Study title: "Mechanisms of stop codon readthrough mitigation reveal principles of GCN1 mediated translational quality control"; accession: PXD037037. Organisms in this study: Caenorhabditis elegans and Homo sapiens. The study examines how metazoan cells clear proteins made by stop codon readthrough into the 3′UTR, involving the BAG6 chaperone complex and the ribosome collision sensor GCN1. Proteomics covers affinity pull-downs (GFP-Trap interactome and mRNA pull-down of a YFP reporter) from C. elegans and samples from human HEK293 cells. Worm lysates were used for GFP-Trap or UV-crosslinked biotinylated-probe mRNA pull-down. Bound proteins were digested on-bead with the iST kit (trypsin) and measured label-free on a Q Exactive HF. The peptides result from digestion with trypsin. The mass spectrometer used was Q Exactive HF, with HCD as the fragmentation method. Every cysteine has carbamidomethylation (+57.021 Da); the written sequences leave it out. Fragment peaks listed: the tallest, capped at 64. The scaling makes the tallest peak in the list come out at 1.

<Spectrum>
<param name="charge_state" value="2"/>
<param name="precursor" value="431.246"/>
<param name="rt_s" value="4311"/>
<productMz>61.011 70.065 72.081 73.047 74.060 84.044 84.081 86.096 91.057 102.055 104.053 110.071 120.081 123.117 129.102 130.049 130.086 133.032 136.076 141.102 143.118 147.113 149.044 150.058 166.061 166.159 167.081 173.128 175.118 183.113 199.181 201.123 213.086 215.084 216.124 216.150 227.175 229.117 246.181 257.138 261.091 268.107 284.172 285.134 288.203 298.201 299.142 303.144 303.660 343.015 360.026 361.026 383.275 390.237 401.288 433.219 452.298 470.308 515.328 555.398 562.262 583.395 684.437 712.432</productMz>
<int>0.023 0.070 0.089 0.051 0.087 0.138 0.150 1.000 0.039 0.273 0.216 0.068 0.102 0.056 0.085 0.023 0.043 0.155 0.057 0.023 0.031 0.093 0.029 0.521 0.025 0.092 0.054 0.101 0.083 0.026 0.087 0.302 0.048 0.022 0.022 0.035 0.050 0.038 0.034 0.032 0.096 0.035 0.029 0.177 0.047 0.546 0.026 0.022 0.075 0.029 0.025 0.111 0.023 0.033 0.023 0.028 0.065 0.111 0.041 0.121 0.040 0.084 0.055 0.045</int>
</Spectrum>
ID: TVMELLR [80%]
Observed mass: 860.477 Da
Matched peaks: 175.12 (y1), 288.20 (y2), 401.29 (y3), 201.12 (b2), 383.28 (y3-H2O), 183.11 (b2-H2O), 74.06 (a1), 173.13 (a2), 72.08 (V immonium), 84.04 (E-H2O immonium), 86.10 (L/I immonium), 102.06 (E immonium), 104.05 (M immonium)